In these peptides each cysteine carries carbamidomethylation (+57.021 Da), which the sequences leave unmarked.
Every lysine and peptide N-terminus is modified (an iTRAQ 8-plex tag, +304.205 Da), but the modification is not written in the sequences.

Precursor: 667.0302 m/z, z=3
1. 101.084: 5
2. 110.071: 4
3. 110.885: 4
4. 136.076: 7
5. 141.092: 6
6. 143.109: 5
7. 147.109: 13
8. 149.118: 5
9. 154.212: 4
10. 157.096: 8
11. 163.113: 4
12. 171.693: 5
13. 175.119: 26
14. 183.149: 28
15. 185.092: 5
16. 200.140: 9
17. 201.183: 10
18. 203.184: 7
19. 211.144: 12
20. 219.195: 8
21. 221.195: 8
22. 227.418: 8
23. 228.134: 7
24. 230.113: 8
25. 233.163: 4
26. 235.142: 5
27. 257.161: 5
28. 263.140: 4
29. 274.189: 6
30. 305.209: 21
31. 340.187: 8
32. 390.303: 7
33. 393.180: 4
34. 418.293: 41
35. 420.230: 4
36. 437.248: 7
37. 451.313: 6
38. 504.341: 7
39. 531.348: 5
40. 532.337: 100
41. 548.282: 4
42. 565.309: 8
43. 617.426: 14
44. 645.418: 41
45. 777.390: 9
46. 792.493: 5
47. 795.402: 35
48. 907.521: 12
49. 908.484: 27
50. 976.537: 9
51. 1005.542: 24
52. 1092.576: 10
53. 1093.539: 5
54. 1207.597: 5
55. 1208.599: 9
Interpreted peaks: 175.119 = y1 | 274.189 = y2 | 437.248 = y3 | 565.309 = y4 | 795.402 = y6 | 908.484 = y7 | 1005.542 = y8 | 1092.576 = y9 | 1207.597 = y10 | 418.293 = b1 | 532.337 = b2 | 645.418 = b3 | 792.493 = b4 | 907.521 = b5 | 257.161 = y2-NH3 | 420.230 = y3-NH3 | 548.282 = y4-NH3 | 777.390 = y6-H2O | 976.537 = b6-H2O | 390.303 = a1 | 504.341 = a2 | 617.426 = a3 | 157.096 = int(SP-CO) | 183.149 = int(PL-CO) | 185.092 = int(SP) | 200.140 = int(NL-CO) | 211.144 = int(PL) | 228.134 = int(NL) | 230.113 = int(TQ) | 235.142 = int(YV-CO) | 263.140 = int(YV) | 340.187 = int(PLE) | 393.180 = int(TQY) | 136.076 = Imm-Y
Top hit: INLFDSPLETQYVR
P(correct): 99%
Chemical formula: C84[13C]7H143N22[15N]O27
Monoisotopic mass: 1998.0729 Da
Matched intensity: 78%
Bonds covered: 12 of 13
Observed mass: 1998.069 Da

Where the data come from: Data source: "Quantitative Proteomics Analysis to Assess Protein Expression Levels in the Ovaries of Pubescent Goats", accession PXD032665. The sample is from Capra hircus. Conditions of this sample: strain: Anhui white goat; material: ovary; itraq mix: prepubertal and pubertal ovaries. Digestion enzyme: trypsin. Instrument of acquisition: Q Exactive HF.